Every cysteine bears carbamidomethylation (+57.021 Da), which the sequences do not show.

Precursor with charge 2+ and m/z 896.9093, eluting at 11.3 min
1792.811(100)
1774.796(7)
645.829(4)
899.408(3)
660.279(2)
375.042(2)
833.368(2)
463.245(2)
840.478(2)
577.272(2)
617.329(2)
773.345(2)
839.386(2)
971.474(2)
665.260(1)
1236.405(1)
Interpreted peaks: 463.25 (y3), 773.35 (b8), 839.39 (y15^2), 1792.81 (parent)
Sequences that fit: {"DTDGDGVIDKQDACRK": 0.60, "another sequence or form": 0.40}
Precursor neutral mass: 1791.804 Da

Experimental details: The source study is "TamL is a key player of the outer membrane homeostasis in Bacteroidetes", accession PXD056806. Species: Flavobacterium johnsoniae. The peptides result from digestion with trypsin. Source instrument: timsTOF Pro.